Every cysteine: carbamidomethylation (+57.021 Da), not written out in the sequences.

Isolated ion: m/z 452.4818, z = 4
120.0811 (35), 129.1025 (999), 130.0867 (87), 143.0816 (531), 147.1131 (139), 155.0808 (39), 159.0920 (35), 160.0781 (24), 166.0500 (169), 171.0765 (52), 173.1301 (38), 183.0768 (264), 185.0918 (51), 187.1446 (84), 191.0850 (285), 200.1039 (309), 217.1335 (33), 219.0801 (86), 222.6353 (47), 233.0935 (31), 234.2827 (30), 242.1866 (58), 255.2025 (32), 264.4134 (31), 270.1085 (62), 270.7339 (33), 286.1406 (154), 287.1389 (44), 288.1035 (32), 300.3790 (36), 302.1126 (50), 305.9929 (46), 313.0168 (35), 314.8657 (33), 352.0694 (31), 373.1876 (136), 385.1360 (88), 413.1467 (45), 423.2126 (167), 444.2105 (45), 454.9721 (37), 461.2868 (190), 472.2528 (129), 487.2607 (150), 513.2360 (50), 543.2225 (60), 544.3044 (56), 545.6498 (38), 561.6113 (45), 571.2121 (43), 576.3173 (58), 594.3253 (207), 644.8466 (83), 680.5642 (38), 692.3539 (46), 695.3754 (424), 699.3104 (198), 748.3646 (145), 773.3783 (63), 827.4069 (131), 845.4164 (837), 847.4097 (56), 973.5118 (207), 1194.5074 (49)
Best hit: AQSMTTTIKPGDDWKK
Probability correct: 0.99
Share of listed intensity explained: 69%
Cleavages seen: 11 of 15
Order not fixed by the main ion series: A1-Q2, T7-I8, G11-D12, W14-K15
Interpreted peaks: 147.1131 -> y1, 461.2868 -> y3, 576.3173 -> y4, 748.3646 -> y6, 845.4164 -> y7, 423.2126 -> y7^2+, 973.5118 -> y8, 487.2607 -> y8^2+, 594.3253 -> y10^2+, 644.8466 -> y11^2+, 695.3754 -> y12^2+, 200.1039 -> b2, 287.1389 -> b3, 129.1025 -> y1-18, 130.0867 -> y1-17, 222.6353 -> y3-17^2+, 827.4069 -> y7-18, 183.0768 -> b2-17, 270.1085 -> b3-17, 155.0808 -> internal PG, 191.0850 -> internal SM-28, 219.0801 -> internal SM, 242.1866 -> internal IK, 302.1126 -> internal DW, 385.1360 -> internal PGDD, 571.2121 -> internal PGDDW, 699.3104 -> internal PGDDWK, 159.0920 -> W immonium

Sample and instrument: Organism of origin: Homo sapiens. Which fragmentation method? HCD.